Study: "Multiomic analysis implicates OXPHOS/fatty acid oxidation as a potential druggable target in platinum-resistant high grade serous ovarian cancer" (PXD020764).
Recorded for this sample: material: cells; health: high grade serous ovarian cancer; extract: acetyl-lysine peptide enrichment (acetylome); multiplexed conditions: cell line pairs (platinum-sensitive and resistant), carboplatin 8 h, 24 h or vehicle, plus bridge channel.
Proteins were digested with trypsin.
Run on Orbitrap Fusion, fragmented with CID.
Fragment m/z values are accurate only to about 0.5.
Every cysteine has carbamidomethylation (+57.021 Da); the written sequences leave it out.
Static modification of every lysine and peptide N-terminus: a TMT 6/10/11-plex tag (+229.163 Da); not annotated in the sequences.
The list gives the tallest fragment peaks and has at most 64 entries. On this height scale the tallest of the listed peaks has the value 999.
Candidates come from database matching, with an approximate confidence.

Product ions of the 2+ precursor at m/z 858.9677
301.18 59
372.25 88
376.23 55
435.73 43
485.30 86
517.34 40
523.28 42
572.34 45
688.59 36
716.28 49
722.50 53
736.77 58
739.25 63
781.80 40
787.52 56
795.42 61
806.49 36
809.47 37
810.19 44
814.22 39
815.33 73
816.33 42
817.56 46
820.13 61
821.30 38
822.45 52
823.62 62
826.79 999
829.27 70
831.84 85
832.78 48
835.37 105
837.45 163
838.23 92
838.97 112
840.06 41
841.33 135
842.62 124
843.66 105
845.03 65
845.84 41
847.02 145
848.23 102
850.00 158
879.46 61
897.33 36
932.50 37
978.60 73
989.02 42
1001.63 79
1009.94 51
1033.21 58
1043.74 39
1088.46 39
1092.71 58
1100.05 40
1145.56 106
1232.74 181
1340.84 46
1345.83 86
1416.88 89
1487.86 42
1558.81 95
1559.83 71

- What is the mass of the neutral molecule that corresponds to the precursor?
  1715.921 Da, i.e. (m/z − 1.00728) × 2.

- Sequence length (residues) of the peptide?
  Number of residues: 14.

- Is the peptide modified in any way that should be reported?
  None.

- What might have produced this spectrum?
  AALSGSYVNFGVFR (99%)

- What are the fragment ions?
  1232.74 [y11], 850.00 [precursor-H2O++], 1145.56 [y10], 1416.88 [y13], 372.25 [b2], 1345.83 [y12], 485.30 [b3], 1001.63 [y8], 978.60 [b8], 739.25 [y6], 879.46 [b7], 301.18 [b1], 1092.71 [b9], 722.50 [y6-NH3], 716.28 [b6], 572.34 [b4], 1088.46 [y9], 688.59 [a6]

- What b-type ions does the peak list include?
  b1, b2, b3, b4, b6, b7, b8 and b9.

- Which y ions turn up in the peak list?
  y6, y8, y9, y10, y11, y12 and y13.